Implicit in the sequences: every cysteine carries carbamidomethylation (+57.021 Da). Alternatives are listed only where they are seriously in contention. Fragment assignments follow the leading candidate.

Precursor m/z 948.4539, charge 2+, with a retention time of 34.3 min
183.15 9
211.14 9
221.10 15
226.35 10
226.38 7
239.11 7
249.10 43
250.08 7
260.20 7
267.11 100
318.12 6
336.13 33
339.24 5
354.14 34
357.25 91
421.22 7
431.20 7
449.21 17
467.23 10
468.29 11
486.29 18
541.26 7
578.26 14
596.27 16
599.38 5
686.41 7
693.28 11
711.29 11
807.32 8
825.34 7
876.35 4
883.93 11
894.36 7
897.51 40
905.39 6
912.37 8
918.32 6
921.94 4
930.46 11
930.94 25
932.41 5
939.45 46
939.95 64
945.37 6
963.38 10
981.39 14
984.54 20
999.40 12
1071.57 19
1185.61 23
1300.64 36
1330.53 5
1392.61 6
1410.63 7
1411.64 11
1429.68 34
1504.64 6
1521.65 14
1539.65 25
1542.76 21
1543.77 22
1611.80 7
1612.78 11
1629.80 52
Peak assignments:
mz,ion
260.20,y2 +LK
357.25,y3 +P
486.29,y4 +E
599.38,y5 +L
686.41,y6 +S
897.51,y8 +PN
984.54,y9 +S
1071.57,y10 +S
1185.61,y11 +N
1300.64,y12 +D
1429.68,y13 +E
1542.76,y14 +L
1629.80,y15 +S
883.93,y16++ +H
267.11,b2 +EH
354.14,b3 +S
467.23,b4 +L
596.27,b5 +E
711.29,b6 +D
825.34,b7 +N
912.37,b8 +S
999.40,b9 +S
1410.63,b13
1539.65,b14 +E
339.24,y3-H2O
468.29,y4-H2O
1611.80,y15-H2O
1612.78,y15-NH3
249.10,b2-H2O
336.13,b3-H2O
449.21,b4-H2O
578.26,b5-H2O
693.28,b6-H2O
807.32,b7-H2O
894.36,b8-H2O
981.39,b9-H2O
1392.61,b13-H2O
1521.65,b14-H2O
239.11,a2
939.45,p-H2O++
939.95,p-NH3++
183.15,internal-PL-CO
211.14,internal-PL
541.26,internal-PNSLE
1411.64,b13 isotope
1543.77,y14 isotope
Peptide: EHSLEDNSSPNSLEPLK, 0.99
Mods: none | Mass error: +1.3 ppm | Explained intensity: 87% | Cleavages seen: 14 of 16 | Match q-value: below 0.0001 | Taxon: Homo sapiens | Order not fixed by the main ion series: P10-N11, L16-K17

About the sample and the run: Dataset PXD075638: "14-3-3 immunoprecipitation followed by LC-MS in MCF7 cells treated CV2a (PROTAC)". Sample from Homo sapiens. Recorded for this sample: strain: MCF7; material: cells; extract: pan-14-3-3 immunoprecipitation. Protein digestion was performed with trypsin. Acquisition: HCD on Orbitrap Exploris 480.